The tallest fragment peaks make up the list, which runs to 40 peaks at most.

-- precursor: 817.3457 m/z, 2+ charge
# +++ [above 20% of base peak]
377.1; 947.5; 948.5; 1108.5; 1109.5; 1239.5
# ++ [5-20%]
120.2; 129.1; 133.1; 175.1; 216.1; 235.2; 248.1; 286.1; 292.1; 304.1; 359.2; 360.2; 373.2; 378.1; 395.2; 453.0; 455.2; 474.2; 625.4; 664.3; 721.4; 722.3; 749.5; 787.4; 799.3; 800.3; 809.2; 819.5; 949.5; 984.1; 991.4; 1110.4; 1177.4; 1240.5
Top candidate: FSC[+57.0215]MC[+57.0215]PQ[+0.9840]GYQ[+0.9840]VVR, fairly confident, 95%
Modifications: carbamidomethylation on C3, carbamidomethylation on C5, deamidation on Q7 and deamidation on Q10
Theoretical neutral mass: 1632.6735 Da
Precursor mass error: +2.1 ppm
Matched intensity: 44%
Cleavages seen: 7 of 12
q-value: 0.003
Organism: Homo sapiens
Neutral mass: 1632.677 Da
Order taken from the database: F1-S2, P6-Q7, G8-Q10
Annotated peaks: 175.1 (y1), 235.2 (b2), 373.2 (y3), 377.1 (b3-H2O), 395.2 (b3), 722.3 (y6), 948.5 (y8), 949.5 (y8+i), 1108.5 (y9), 1109.5 (y9+i), 1239.5 (y10), 1240.5 (y10+i)

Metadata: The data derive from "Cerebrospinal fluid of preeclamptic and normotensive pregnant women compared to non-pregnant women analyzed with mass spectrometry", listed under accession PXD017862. The sample comes from Homo sapiens. Recorded for this sample: material: cerebrospinal fluid. The sample was digested using trypsin. How were the spectra acquired? On Orbitrap Fusion Lumos, using HCD. The fragment scans are low resolution (about ±0.5 m/z).